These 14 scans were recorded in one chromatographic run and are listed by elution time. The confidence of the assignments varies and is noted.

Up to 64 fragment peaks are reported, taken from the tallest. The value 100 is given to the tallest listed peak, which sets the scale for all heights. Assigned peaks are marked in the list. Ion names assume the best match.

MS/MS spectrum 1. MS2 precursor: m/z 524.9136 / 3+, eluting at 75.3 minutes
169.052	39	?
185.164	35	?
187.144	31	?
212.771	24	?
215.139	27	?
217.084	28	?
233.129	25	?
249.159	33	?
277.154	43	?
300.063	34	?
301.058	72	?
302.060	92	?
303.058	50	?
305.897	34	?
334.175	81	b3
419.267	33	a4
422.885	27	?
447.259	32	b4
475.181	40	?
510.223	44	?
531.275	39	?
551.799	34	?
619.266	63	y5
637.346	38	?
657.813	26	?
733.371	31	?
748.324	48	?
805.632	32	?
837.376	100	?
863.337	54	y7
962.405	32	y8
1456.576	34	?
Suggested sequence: VAYIYVDENDNEK as its M+1 isotope (secure, 99%)
PTMs: none | Chemical formula: C69H102N16O26 | Intensity explained: 22% | Source protein: Propionate--CoA ligase (acs, O67872)

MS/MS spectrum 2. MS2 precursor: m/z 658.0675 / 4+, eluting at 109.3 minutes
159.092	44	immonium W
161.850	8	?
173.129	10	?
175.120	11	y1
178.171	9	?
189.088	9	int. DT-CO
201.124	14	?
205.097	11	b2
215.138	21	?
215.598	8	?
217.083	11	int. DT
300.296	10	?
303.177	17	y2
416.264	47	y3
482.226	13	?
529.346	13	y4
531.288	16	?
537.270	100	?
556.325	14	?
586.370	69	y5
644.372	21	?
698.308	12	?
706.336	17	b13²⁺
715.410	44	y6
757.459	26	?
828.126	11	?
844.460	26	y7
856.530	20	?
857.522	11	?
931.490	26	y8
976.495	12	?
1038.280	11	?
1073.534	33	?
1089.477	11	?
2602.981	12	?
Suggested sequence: FGIPEHKDEVGSDTWSEEGIIQR (probable, 90%)
PTMs: none | Chemical formula: C115H173N31O40 | Intensity explained: 46% | Source protein: Delta-aminolevulinic acid dehydratase (hemB, O67876)

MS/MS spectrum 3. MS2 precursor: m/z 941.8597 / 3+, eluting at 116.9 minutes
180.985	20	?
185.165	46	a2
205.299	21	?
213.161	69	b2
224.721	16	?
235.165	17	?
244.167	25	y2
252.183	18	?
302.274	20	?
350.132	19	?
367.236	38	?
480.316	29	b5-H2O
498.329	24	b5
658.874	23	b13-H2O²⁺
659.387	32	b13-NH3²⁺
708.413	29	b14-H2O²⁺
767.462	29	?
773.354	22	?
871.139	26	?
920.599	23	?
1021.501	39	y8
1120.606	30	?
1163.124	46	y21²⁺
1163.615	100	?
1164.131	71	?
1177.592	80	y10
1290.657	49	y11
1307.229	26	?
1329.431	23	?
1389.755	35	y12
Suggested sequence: VIITAPAKNPDITVVLGVNEEKYNPK as its M+1 isotope (probable, 85%)
PTMs: none | Chemical formula: C128H212N32O39 | Intensity explained: 50% | Source protein: Glyceraldehyde-3-phosphate dehydrogenase (gap, O67161)

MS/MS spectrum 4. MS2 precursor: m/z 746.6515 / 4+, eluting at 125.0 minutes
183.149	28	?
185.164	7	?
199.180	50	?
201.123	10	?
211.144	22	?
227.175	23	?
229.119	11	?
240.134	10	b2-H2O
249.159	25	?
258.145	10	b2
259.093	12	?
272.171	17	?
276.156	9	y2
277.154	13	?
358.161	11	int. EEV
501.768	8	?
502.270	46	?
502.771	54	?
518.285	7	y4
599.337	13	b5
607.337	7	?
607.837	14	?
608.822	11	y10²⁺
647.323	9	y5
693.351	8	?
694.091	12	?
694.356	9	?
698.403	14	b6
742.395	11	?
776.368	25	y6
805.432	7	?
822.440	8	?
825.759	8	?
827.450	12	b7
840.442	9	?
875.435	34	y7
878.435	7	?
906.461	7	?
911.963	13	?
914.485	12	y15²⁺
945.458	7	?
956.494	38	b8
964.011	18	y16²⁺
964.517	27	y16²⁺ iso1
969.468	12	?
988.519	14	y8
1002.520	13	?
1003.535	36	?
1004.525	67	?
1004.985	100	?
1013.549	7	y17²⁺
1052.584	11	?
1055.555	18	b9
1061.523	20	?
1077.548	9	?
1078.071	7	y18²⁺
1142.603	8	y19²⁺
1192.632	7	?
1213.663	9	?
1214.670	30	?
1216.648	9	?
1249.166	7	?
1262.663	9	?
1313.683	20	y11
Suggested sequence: KEEVIVEEVVEEKKPEVIVEEIEEK as its M+2 isotope (secure, 99%)
PTMs: none | Chemical formula: C132H221N29O48 | Intensity explained: 30% | Source protein: Translation initiation factor IF-2 (infB, O67825)

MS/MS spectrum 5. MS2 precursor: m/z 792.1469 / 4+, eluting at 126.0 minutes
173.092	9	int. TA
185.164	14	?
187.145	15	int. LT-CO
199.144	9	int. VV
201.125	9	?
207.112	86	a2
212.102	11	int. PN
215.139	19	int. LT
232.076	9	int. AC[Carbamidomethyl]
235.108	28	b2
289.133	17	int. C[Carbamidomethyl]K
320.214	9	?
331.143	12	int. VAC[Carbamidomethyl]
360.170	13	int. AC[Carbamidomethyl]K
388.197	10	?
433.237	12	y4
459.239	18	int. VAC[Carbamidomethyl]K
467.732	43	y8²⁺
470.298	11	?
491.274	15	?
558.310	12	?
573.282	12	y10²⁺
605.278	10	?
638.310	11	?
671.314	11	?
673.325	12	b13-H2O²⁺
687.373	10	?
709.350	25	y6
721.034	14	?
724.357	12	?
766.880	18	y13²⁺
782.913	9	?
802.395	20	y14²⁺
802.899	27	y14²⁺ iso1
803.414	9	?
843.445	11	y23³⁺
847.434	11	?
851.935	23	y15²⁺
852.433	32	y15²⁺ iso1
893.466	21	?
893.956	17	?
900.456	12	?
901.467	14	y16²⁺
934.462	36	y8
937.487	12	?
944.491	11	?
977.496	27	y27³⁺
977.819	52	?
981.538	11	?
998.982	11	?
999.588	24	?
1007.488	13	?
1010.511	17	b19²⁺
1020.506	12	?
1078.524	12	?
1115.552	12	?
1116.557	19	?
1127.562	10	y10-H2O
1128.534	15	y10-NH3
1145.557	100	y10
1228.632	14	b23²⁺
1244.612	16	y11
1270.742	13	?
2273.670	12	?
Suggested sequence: SFTGEDVREGLTAVVAC[Carbamidomethyl]KVPNPQFEGQTK as its M+1 isotope (probable, 90%)
PTMs: carbamidomethylation on C17 | Chemical formula: C137H218N38O46S | Intensity explained: 62% | Source protein: Type 2 topoisomerase subunit B (gyrB, O67137)

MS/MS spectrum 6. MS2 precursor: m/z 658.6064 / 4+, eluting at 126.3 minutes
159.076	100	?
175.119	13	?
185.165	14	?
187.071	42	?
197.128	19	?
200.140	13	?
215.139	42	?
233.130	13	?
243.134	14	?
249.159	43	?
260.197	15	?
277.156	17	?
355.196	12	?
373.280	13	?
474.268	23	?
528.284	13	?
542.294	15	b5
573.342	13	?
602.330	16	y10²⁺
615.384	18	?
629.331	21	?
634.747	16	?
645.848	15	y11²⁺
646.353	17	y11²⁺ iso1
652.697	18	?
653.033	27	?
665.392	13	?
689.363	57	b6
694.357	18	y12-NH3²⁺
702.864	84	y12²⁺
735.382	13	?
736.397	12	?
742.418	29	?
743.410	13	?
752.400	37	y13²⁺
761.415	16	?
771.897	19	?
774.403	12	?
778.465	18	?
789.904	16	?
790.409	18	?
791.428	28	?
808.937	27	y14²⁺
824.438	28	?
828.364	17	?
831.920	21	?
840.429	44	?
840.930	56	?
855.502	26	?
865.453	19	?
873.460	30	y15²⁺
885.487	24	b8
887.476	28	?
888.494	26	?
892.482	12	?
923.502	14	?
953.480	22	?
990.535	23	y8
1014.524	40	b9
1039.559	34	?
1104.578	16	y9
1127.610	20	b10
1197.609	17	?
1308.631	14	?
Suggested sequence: KIGENFPVEIVNSVNPYRIEGQK as its M+1 isotope (probable, 90%)
PTMs: none | Chemical formula: C118H188N32O36 | Intensity explained: 28% | Source protein: Threonine synthase (thrC2, O66740)

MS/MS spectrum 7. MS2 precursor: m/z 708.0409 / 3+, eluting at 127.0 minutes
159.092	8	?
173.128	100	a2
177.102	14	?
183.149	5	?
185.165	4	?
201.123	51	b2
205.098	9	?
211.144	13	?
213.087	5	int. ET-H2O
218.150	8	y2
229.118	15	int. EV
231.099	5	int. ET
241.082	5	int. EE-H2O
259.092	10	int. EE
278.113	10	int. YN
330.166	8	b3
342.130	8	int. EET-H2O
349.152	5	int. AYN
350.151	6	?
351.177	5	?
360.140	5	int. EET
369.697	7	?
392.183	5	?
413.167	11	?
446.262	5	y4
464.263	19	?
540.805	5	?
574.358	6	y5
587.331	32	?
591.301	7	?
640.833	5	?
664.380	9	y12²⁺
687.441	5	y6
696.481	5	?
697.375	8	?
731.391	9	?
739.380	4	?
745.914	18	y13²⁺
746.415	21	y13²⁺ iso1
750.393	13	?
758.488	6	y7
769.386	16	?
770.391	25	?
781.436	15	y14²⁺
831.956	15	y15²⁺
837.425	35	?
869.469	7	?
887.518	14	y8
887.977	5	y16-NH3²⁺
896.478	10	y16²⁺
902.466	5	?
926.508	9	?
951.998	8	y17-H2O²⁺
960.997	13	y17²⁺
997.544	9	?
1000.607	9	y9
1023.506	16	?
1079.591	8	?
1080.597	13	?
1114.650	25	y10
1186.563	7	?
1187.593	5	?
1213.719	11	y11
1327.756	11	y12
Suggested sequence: SLEETAYNVNLEALKEVAK as its M+1 isotope (secure, 99%)
PTMs: none | Chemical formula: C93H153N23O33 | Intensity explained: 56% | Source protein: Cytoplasmic axial filament protein (cafA, O67311)

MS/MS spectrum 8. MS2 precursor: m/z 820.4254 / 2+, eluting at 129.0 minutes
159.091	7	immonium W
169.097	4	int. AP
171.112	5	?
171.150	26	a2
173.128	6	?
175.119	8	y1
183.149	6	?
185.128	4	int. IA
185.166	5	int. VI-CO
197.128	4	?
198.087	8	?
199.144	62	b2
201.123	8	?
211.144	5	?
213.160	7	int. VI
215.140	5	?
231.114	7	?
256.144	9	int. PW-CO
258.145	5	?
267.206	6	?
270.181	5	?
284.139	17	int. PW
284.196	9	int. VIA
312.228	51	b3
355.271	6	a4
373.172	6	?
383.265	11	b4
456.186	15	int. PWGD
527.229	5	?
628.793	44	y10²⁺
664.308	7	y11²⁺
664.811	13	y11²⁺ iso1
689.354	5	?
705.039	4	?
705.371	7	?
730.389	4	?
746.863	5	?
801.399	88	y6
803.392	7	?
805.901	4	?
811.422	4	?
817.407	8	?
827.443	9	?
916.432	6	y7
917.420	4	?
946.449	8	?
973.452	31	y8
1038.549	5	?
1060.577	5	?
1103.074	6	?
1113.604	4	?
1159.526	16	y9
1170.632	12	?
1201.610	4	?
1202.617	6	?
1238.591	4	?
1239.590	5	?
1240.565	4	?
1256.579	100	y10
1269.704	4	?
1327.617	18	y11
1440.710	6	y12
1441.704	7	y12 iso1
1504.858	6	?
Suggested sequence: VVIAPWGDPTNWQR as its M+1 isotope (secure, 99%)
PTMs: none | Chemical formula: C76H111N21O20 | Intensity explained: 73% | Source protein: Uncharacterized protein (aq_378, O66700)

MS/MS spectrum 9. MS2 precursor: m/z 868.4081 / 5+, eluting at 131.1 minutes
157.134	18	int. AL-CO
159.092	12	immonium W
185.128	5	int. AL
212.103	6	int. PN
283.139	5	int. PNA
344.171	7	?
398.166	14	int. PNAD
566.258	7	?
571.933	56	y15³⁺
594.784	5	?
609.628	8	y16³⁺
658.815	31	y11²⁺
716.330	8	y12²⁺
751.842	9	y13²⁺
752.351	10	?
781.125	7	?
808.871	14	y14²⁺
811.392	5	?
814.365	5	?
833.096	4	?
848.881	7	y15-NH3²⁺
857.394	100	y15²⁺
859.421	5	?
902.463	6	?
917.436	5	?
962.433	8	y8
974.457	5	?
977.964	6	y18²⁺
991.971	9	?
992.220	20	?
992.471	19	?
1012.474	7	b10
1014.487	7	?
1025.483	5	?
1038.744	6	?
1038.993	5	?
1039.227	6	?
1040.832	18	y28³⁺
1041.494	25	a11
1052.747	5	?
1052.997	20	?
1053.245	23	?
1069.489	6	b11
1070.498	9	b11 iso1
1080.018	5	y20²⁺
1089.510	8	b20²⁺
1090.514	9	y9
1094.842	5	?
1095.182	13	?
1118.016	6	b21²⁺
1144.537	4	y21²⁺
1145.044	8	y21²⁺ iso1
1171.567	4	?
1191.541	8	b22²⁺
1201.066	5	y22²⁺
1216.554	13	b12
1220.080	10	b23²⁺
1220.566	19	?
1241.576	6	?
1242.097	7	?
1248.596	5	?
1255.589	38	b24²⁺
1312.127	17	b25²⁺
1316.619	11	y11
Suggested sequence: GAGWAVEHGFGFPEDLQHIEGFGALPNADPEKASHEAYER as its M+2 isotope (probable, 90%)
PTMs: none | Chemical formula: C195H275N53O61 | Intensity explained: 67% | Source protein: tRNA-splicing ligase RtcB (rtcB, O66450)

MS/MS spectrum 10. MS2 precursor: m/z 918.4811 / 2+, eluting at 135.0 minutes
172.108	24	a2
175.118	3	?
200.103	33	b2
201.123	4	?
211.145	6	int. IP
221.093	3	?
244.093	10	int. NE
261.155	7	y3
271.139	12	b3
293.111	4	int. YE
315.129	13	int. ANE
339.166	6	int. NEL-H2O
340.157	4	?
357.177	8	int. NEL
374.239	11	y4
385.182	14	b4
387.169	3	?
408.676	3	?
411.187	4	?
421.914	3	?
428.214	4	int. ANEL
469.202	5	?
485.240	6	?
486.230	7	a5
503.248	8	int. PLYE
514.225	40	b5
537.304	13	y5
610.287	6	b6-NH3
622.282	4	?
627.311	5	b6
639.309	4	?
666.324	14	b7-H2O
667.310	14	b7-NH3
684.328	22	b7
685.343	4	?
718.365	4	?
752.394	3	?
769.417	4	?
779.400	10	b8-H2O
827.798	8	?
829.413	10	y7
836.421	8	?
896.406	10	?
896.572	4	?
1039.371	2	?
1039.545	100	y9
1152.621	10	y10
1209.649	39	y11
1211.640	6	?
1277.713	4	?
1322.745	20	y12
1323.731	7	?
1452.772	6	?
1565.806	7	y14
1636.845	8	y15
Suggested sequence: [Carbamidomethyl]-AAANELGIPLYEYLGGK (favoured, 70%)

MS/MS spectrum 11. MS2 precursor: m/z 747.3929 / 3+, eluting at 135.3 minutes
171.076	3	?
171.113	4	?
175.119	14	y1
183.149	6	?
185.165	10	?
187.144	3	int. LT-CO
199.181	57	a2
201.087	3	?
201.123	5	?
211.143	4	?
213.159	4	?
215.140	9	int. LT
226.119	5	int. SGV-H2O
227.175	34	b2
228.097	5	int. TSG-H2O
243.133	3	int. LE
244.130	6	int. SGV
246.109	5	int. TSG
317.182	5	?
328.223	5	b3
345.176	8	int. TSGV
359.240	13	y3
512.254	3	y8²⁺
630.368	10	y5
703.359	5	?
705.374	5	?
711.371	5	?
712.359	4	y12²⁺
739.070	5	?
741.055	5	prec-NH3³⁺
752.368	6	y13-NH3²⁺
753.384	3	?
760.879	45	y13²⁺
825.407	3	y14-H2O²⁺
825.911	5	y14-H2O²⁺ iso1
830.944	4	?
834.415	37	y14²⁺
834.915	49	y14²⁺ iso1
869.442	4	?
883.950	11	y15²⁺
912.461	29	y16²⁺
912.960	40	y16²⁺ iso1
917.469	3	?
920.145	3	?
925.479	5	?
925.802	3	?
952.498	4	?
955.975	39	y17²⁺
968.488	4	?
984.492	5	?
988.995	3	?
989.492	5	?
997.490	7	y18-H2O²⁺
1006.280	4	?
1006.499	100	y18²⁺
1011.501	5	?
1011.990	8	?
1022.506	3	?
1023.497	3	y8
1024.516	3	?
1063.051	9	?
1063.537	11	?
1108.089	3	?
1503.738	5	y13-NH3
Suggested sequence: ILTSGVFPSALEFMDRDAIR as its M+2 isotope (secure, 99%)
PTMs: none | Chemical formula: C100H160N26O30S | Intensity explained: 78% | Source protein: D-lactate dehydrogenase (dld1, O67645)

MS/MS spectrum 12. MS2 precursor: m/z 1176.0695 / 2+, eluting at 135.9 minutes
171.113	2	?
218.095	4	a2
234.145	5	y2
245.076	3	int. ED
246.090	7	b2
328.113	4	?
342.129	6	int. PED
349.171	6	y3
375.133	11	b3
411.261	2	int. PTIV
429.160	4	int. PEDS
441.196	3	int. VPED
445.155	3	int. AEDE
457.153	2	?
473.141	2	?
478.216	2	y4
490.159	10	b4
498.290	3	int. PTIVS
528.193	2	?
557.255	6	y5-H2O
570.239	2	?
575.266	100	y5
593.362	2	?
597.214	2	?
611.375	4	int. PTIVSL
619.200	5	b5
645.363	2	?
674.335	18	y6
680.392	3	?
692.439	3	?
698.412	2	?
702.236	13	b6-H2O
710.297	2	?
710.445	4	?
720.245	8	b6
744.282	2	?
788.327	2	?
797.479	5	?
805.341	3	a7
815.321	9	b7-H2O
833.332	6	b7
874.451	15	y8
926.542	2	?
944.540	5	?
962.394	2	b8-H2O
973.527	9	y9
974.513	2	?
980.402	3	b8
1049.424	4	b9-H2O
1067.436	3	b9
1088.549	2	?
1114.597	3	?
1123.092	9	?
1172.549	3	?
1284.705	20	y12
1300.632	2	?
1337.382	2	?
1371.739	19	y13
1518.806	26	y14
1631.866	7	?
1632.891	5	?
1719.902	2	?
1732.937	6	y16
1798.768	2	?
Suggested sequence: C[Propionamide]AEDETIFSPTIVSLVPEDSK (favoured, 75%)

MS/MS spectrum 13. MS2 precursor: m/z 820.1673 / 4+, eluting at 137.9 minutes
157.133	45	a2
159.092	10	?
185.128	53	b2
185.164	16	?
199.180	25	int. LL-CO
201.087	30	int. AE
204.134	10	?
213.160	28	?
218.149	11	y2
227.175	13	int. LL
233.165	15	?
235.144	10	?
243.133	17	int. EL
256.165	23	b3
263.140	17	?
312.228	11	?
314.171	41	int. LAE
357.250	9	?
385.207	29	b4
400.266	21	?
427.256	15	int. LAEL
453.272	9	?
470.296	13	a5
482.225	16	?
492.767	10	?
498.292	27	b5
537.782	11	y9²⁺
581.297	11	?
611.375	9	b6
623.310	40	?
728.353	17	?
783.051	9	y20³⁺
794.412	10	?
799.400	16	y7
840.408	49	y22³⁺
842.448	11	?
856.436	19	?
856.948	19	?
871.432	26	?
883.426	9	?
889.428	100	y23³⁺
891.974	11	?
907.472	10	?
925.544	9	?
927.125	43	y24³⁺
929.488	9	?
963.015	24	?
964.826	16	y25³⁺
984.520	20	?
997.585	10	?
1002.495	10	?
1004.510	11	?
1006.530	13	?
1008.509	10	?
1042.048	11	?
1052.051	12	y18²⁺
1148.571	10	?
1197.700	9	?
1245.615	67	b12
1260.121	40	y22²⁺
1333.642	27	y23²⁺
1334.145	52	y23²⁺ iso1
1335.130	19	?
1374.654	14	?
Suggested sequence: ALAELLFGDEDALIRLDMSEFKEEHSVAK as its M+1 isotope (probable, 90%)
PTMs: none | Chemical formula: C145H230N36O48S | Intensity explained: 59% | Source protein: Chaperone protein ClpB (clpB, O67588)

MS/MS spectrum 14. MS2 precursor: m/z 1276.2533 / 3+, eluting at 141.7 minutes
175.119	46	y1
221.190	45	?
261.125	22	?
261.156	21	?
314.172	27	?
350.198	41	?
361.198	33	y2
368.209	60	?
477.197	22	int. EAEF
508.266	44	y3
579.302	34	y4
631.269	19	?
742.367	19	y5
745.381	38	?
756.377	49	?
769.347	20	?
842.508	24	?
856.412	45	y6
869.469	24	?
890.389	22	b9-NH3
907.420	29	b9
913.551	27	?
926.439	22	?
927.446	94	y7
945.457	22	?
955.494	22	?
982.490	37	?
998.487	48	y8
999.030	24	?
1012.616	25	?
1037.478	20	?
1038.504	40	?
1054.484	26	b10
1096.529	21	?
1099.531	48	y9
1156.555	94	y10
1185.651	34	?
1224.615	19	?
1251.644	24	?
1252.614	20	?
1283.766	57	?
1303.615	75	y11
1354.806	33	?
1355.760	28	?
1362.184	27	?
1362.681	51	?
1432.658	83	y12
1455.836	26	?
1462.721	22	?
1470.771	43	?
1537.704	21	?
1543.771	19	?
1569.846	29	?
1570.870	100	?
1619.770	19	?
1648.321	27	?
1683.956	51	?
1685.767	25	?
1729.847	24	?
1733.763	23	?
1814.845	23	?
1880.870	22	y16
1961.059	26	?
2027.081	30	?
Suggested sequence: QTGIGDTAYFGPEAEFFIFDSVEFGTAANYAFWR as its M+2 isotope (secure, 99%)
PTMs: none | Chemical formula: C181H242N40O53 | Intensity explained: 35% | Source protein: Glutamine synthetase (glnA, O66514)

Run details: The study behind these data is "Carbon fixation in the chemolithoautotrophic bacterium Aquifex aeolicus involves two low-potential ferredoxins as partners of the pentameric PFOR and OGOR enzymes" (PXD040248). Source organism: Aquifex aeolicus. The sample: strain: VF5; material: cells; medium: SME mineral medium with H2/CO2 and thiosulfate; time: late exponential phase; extract: soluble fraction. Cleavage enzyme: trypsin. The instrument was Q Exactive, and the fragmentation method was HCD.